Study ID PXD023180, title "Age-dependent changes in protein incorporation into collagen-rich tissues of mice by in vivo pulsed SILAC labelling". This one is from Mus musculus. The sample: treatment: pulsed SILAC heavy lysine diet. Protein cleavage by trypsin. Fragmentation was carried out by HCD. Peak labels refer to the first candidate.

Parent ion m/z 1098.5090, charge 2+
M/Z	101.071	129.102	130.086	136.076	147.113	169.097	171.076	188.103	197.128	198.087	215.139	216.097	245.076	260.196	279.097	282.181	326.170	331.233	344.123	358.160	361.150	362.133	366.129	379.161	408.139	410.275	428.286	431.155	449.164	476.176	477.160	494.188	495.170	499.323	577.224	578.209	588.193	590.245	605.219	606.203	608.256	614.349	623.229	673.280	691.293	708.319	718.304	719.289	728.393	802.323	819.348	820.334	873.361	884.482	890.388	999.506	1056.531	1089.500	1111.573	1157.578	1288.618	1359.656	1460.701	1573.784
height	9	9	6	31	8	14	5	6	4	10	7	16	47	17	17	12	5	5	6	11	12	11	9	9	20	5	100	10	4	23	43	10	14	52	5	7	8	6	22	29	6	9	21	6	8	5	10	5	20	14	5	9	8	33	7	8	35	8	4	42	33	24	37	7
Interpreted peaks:
147.113	y1 +K
260.196	y2 +L
331.233	y3 +A
428.286	y4 +P
499.323	y5 +A
614.349	y6 +D
728.393	y7 +N
884.482	y9 +GV
999.506	y10 +D
1056.531	y11 +G
1157.578	y12 +T
1288.618	y13 +M
1359.656	y14 +A
1460.701	y15 +T
1573.784	y16 +I
216.097	b2 +QS
379.161	b3 +Y
494.188	b4 +D
623.229	b5 +E
129.102	y1-H2O
130.086	y1-NH3
410.275	y4-H2O
198.087	b2-H2O
361.150	b3-H2O
362.133	b3-NH3
476.176	b4-H2O
477.160	b4-NH3
605.219	b5-H2O
606.203	b5-NH3
718.304	b6-H2O
719.289	b6-NH3
819.348	b7-H2O
820.334	b7-NH3
890.388	b8-H2O
101.071	a1
188.103	a2
1089.500	precursor-H2O(2+)
169.097	internal AP
197.128	internal IT-H2O
215.139	internal IT
245.076	internal DE
279.097	internal YD
282.181	internal PAL
358.160	internal DEI
366.129	internal SYD
408.139	internal YDE
495.170	internal SYDE
136.076	immonium Y
Likeliest peptide: QSYDEITAMTGDGVNDAPALK [99%]
Formula: C92H146N24O36S
Theoretical neutral mass: 2195.0052 Da
Bond coverage: 18 of 20
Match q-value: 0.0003
Peptide ends: one end was not made by the enzyme
Order taken from the database: Q1-S2, G13-V14